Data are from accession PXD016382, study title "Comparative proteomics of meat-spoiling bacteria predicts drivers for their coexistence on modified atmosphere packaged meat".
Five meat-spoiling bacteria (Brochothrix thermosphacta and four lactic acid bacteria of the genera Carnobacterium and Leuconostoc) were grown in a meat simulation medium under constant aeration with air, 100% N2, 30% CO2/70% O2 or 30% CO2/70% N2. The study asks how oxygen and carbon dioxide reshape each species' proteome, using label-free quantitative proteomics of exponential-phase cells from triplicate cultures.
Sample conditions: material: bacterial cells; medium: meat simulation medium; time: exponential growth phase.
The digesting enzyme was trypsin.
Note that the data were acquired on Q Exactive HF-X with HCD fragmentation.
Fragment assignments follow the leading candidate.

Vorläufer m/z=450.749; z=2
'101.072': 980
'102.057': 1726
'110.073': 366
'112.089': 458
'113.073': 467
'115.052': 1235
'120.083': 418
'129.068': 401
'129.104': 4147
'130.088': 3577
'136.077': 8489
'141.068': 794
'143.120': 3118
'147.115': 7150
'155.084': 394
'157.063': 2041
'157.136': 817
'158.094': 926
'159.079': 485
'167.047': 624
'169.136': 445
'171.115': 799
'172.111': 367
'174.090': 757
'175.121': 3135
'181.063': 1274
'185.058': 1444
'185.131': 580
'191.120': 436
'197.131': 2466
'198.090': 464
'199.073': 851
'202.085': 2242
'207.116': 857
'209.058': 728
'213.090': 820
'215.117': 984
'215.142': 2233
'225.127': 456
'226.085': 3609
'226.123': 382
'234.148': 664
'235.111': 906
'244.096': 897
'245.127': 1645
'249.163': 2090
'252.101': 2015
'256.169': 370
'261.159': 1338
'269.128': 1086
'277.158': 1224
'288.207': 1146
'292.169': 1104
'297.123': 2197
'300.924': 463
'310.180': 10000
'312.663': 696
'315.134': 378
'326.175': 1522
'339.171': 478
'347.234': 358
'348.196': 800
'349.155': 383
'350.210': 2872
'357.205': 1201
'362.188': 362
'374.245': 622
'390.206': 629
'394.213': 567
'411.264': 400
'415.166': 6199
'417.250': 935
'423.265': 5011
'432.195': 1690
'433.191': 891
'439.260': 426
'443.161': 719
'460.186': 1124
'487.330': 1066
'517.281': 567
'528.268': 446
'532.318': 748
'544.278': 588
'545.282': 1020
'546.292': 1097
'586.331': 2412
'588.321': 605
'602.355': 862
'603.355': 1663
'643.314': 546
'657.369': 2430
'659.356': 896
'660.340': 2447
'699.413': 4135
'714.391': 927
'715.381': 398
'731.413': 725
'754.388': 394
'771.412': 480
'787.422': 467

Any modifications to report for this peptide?
Negative.

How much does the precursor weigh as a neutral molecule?
899.483 Da [(m/z − 1.00728) × 2].

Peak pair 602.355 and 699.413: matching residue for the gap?
Gap: 97.058 | Match: proline (P) | Residue mass: 97.053

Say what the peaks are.
  129.104 y1-H2O
  130.088 y1-NH3
  147.115 y1
  174.090 a2
  185.058 b2-NH3
  202.085 b2
  261.159 y2
  350.210 y6^2+
  374.245 y3
  487.330 y4
  602.355 y5
  699.413 y6
  754.388 b7

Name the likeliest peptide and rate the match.
SNPDLLNK
How sure: secure
Further peaks fit a co-eluting peptide: GLQAANISK (2+), giving b2 171.115, y2 234.148, y3 347.234, y5 532.318, y6 603.355, y7 731.413